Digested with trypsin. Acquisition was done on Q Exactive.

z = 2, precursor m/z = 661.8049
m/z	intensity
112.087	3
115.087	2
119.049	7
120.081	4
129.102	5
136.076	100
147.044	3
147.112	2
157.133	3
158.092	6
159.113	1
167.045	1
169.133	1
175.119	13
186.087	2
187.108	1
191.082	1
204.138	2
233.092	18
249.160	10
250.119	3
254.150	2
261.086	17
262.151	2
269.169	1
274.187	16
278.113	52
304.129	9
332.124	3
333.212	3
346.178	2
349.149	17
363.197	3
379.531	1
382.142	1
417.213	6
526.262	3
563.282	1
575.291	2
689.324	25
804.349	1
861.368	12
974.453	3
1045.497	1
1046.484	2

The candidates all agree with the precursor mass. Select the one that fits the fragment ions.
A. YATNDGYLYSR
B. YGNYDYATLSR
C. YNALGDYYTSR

C, YNALGDYYTSR. Number of matched b and y ions: 2 for A, 2 for B and 11 for C.

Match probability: 99%
Fragment annotation: 112.09 [R-NH3 immonium], 136.08 [Y immonium], 158.09 [y1-NH3], 175.12 [y1], 186.09 [int NA], 250.12 [a2], 261.09 [b2-NH3], 262.15 [y2], 278.11 [b2], 332.12 [b3-NH3], 349.15 [b3], 363.20 [y3], 526.26 [y4], 689.32 [y5], 804.35 [y6], 861.37 [y7], 974.45 [y8], 1045.50 [y9]